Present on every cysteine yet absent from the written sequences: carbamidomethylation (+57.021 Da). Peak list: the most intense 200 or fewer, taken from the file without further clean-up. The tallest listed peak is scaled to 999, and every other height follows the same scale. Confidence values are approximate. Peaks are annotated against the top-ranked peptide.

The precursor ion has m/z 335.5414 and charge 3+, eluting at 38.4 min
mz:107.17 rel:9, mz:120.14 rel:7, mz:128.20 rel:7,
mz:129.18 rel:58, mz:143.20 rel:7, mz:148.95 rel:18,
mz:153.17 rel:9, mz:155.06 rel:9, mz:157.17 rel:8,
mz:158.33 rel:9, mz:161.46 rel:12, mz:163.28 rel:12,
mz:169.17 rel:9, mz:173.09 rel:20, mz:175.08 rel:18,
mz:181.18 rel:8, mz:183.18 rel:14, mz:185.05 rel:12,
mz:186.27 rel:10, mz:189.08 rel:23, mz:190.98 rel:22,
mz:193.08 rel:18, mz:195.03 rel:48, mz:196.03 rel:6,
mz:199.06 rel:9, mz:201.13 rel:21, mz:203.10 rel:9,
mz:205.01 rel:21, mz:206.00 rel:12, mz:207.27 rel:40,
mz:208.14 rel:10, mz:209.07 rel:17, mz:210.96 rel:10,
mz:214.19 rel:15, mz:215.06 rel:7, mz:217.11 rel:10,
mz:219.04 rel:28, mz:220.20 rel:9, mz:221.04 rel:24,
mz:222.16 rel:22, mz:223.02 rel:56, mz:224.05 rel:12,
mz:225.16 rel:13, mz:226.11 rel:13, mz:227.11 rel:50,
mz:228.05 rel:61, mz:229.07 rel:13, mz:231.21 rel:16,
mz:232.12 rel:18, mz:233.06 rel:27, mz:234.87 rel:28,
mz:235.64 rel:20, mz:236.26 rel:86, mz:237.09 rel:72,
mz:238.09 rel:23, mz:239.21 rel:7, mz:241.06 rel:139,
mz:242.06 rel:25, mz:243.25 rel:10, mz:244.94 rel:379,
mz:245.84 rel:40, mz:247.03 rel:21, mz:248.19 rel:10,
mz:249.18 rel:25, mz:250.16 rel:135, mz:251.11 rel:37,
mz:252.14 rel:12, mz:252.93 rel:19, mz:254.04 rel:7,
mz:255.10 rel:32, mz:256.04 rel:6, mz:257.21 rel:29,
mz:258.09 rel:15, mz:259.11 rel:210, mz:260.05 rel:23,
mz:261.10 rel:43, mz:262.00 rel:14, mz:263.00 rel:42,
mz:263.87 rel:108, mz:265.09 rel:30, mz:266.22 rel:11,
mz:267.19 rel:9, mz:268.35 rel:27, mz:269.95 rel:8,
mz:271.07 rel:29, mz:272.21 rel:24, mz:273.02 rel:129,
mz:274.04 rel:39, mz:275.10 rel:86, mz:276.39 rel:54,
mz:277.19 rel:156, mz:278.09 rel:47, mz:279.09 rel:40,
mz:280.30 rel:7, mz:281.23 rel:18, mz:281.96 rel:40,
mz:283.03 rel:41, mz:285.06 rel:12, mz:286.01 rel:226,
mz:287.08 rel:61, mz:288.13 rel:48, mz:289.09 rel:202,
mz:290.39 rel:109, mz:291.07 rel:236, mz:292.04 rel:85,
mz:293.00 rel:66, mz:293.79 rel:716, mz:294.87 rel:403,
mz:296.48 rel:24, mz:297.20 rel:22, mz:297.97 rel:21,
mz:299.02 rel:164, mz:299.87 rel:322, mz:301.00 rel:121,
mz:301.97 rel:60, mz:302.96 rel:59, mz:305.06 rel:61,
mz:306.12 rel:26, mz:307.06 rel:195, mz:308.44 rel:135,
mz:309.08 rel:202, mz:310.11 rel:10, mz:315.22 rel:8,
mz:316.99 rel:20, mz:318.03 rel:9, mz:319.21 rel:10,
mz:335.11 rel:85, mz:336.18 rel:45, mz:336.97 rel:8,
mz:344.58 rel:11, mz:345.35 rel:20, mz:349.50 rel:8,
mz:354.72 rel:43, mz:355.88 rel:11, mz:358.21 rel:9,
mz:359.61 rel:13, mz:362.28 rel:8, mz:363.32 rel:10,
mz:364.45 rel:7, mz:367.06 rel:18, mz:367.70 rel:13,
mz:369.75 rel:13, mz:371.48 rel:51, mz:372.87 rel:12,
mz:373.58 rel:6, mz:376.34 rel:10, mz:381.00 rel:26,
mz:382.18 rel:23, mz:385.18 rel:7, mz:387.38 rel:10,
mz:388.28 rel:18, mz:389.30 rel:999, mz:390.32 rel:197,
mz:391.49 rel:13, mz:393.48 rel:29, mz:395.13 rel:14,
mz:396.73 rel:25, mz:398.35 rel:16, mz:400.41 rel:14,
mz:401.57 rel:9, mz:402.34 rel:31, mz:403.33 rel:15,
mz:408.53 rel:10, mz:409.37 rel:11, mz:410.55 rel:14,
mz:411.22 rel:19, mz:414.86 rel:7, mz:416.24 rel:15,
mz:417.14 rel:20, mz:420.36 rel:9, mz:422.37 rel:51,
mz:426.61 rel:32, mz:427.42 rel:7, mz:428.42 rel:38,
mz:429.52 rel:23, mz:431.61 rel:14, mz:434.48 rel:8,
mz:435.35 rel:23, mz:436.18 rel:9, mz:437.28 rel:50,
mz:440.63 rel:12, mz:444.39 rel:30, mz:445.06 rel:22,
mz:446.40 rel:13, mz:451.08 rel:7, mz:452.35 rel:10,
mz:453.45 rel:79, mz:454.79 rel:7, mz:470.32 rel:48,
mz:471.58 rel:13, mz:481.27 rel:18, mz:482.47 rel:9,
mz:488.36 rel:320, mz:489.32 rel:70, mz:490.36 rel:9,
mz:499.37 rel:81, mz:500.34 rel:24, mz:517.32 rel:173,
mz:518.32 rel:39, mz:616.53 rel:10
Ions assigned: 389.30 is y3 +TRL; 488.36 is y4 +V; 244.94 is y4^2; 517.32 is b5; 259.11 is b5^2; 309.08 is b6^2 +V; 250.16 is b5-H2O^2; 299.87 is b6-H2O^2; 390.32 is y3 iso1; 489.32 is y4 iso1; 518.32 is b5 iso1
Proposed sequence: VKSTTVTRL
P(correct): 99%
Other candidates: n/a
Modifications: none | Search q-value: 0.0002 | From protein: Protein transport protein sec22 (sec22, Q9Y7L0) | Protein positions: 2-10 | Species: Schizosaccharomyces pombe

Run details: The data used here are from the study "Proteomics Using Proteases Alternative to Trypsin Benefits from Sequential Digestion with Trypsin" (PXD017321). The sample was prepared from Schizosaccharomyces pombe OY26. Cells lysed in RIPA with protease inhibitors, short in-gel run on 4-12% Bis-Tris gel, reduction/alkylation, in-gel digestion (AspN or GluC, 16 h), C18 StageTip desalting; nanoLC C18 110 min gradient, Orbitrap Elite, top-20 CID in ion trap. Sample conditions: strain: oy26; material: whole cell lysate; extract: in-gel digest with AspN. Digestion of the proteins employed Asp-N. Spectra from LTQ Orbitrap Elite, fragmentation method CID. MS2 resolution: low (0.5 m/z tolerance).